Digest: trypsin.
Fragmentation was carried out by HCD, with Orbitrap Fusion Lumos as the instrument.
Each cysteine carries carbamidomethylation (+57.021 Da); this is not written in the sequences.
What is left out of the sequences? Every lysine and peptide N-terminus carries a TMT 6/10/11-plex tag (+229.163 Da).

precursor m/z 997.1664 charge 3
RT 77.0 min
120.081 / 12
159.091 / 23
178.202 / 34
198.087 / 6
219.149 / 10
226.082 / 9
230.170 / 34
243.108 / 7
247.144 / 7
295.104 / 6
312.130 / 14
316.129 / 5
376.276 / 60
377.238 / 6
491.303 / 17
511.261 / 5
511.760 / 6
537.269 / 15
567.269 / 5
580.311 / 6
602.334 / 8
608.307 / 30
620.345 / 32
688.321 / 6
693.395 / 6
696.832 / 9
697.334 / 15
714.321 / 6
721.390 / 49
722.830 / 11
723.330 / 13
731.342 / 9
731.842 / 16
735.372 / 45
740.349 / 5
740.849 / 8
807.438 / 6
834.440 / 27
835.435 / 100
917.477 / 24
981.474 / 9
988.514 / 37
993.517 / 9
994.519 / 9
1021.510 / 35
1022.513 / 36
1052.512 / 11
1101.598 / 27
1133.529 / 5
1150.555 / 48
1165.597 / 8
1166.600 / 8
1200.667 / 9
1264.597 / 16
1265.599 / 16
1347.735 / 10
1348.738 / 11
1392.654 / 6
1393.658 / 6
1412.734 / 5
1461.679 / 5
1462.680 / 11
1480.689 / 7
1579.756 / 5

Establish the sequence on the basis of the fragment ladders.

Converting the precursor at m/z 997.1664 (3+) to neutral mass gives 2988.477 Da.

For the y series, read from the C-terminus and start from water plus a proton (19.018):
y1 376.276: +357.258 = K(+229.16)
y2 491.303: +115.027 = D
y3 620.345: +129.042 = E
y4 735.372: +115.027 = D
y5 834.440: +99.068 = V
y6 981.474: +147.034 = M(+15.99)
y7 1052.512: +71.038 = A
y8 1165.597: +113.085 = L/I
From the end of the y ladder to the whole peptide (MH+): 1823.89 = a gap that this step does not resolve

b fragments, read from the N-terminus, starting with one proton (1.007):
b1 377.238: +376.231 = F with the terminal +229.16
b2 537.269: +160.031 = C(+57.02)
b3 608.307: +71.038 = A
b4 721.390: +113.083 = L/I
b5 835.435: +114.045 = N
b6 1021.510: +186.075 = W
b7 1150.555: +129.045 = E
b8 1264.597: +114.042 = N
b9 1392.654: +128.057 = Q

Given the precursor mass, the b ion at 1392.654 and the y ion at 1165.597 break bonds that are 432.24 apart: a gap that this step does not resolve

Combined: FCALNWENQ<432.24>LAM(ox)VDEDK. These steps give only the mass of each gap. I and L are not distinguished.

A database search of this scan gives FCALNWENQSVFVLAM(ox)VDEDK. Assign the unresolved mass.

432.24 Da is SVFV, whose residues add up to 432.237.
Its calculated mass is 2988.477 Da, and the precursor gives 2988.477.

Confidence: near certain
Annotated peaks: imm(F) = 120.081, imm(W) = 159.091, int. VF-CO = 219.149, whole tag = 230.170, int. NQ = 243.108, int. VF = 247.144, int. WE = 316.129, y1 = 376.276, b1 = 377.238, y2 = 491.303, b2 = 537.269, a3 = 580.311, y3-H2O = 602.334, b3 = 608.307, y3 = 620.345, a4 = 693.395, b4 = 721.390, y4 = 735.372, a5 = 807.438, y5 = 834.440, b5 = 835.435, y6-CH4SO = 917.477, y6 = 981.474, y7-CH4SO = 988.514, a6 = 993.517, a6 iso1 = 994.519, b6 = 1021.510, b6 iso1 = 1022.513, y7 = 1052.512, y8-CH4SO = 1101.598, b7-NH3 = 1133.529, b7 = 1150.555, y8 = 1165.597, y8 iso1 = 1166.600, y9-CH4SO = 1200.667, b8 = 1264.597, b8 iso1 = 1265.599, y10-CH4SO = 1347.735, y10-CH4SO iso1 = 1348.738, b9 = 1392.654, b9 iso1 = 1393.658, b10-H2O = 1461.679